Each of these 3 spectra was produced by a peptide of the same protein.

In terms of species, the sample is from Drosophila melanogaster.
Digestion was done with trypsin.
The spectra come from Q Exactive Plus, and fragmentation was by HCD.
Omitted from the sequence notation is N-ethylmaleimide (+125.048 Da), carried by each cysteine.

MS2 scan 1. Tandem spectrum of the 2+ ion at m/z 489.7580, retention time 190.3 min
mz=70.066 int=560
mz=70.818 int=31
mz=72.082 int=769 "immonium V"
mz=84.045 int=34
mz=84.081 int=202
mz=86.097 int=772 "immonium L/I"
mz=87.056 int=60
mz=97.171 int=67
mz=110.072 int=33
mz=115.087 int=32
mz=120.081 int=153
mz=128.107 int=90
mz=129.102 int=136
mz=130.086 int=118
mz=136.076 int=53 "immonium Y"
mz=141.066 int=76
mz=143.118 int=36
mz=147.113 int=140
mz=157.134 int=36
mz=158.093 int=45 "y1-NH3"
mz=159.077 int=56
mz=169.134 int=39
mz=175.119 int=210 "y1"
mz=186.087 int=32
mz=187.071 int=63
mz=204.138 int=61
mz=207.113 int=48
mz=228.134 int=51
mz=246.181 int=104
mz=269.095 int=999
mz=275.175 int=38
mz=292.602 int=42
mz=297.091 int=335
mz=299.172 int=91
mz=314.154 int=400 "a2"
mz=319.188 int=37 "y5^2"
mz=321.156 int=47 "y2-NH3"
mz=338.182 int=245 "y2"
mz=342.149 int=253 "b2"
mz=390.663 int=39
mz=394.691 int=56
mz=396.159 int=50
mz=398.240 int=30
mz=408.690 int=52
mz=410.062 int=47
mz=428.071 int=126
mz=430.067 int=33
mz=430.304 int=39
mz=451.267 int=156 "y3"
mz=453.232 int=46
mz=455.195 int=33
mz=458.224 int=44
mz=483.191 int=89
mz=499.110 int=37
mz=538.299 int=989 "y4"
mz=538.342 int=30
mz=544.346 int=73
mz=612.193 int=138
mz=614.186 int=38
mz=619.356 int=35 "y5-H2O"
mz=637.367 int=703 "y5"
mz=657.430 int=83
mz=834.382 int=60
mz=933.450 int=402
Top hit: CLVSLYR
Certainty: 99%

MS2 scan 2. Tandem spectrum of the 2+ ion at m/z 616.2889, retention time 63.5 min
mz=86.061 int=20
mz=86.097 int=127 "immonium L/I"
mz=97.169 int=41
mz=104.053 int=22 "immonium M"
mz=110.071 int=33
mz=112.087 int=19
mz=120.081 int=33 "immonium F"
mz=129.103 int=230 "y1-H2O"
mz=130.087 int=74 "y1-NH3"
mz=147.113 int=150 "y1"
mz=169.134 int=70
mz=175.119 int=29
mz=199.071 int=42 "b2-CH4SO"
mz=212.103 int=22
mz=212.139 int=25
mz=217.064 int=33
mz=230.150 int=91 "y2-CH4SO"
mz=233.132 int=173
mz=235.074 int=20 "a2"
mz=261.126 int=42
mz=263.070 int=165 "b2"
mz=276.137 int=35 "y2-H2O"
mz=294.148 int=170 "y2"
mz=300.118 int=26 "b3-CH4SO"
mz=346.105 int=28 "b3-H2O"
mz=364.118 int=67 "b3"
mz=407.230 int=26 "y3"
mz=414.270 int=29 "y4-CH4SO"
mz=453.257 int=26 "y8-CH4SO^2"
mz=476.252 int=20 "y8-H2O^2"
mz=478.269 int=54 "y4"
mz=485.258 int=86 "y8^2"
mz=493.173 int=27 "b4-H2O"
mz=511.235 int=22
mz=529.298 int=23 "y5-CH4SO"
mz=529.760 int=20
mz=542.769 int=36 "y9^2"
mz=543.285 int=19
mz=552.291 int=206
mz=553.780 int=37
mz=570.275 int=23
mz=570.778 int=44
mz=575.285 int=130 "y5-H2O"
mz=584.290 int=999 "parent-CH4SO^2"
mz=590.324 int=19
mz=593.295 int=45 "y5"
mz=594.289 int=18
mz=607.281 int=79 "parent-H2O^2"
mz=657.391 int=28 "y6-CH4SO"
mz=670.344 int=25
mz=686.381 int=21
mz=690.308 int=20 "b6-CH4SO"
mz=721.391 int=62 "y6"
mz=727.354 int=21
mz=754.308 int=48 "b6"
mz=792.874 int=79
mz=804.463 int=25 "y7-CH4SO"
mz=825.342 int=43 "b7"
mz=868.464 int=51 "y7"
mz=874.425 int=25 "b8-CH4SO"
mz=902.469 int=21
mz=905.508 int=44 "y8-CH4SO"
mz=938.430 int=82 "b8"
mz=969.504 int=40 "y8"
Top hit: M(+15.99)DTFKDAIM(+15.99)K
Certainty: 99%

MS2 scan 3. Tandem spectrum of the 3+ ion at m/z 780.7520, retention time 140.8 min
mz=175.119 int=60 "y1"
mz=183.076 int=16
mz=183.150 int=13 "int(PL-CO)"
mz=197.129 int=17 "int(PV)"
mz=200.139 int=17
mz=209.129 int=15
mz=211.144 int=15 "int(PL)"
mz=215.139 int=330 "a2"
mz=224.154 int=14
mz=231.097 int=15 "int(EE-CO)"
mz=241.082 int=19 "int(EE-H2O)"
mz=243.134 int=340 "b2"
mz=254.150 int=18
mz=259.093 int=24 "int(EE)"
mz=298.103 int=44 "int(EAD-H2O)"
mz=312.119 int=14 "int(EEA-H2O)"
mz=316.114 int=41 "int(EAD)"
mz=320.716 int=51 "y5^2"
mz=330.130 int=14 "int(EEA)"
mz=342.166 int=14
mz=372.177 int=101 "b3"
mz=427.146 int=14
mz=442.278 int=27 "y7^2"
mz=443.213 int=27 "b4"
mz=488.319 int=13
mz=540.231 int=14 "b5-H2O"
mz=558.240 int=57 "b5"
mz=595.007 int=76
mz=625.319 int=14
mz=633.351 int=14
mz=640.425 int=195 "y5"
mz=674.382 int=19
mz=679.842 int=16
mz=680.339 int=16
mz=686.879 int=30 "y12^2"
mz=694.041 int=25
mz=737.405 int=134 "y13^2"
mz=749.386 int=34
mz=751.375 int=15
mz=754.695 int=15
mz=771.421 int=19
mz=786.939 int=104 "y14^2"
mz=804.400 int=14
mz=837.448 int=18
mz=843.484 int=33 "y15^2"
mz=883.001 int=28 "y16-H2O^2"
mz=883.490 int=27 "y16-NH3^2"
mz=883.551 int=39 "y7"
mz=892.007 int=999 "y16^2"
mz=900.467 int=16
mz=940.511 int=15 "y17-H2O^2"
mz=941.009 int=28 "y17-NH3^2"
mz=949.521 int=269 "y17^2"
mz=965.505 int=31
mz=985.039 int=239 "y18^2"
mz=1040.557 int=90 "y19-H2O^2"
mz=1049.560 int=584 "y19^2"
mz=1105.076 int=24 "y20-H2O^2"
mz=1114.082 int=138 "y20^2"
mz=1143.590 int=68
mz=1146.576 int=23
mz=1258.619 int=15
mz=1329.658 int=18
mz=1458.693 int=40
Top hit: LEEADPLVTSLSSDKDPVLRR
Certainty: 99%

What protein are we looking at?
26S proteasome non-ATPase regulatory subunit 1 (Rpn2, Q9V3P6).

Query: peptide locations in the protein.
MDTFKDAIMK (160-169), CLVSLYR (200-206), LEEADPLVTSLSSDKDPVLRR (575-595).

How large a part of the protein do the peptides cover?
4% coverage, from 38 of 1020 residues.